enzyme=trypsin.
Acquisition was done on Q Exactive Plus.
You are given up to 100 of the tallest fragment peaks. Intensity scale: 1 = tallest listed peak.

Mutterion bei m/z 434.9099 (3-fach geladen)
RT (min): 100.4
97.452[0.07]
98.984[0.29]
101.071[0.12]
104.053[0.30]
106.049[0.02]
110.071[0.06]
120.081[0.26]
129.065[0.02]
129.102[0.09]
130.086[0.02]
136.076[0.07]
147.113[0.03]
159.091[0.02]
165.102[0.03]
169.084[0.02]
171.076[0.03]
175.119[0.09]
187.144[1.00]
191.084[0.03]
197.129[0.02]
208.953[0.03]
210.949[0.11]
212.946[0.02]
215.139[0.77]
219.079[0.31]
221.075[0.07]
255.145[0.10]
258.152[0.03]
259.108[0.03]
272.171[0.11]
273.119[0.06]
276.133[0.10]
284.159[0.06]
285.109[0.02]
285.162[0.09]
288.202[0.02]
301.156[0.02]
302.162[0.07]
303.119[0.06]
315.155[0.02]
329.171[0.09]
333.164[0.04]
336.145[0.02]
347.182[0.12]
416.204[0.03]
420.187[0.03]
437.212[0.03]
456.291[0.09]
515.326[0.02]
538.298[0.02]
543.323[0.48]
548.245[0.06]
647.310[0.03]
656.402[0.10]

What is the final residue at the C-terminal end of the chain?
Arginine, written R.

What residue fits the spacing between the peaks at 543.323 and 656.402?
For a gap of 113.079, the match is leucine or isoleucine (L/I), with residue mass 113.084.

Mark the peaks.
101.071 immonium Q | 120.081 immonium F | 175.119 y1 | 255.145 y2-NH3 | 259.108 b2-NH3 | 272.171 y2 | 273.119 internal-QSG | 276.133 b2 | 420.187 b4 | 456.291 y4 | 543.323 y5 | 548.245 b5 | 647.310 b6 | 656.402 y6

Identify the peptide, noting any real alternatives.
- FQSGQVLSALPR, 99%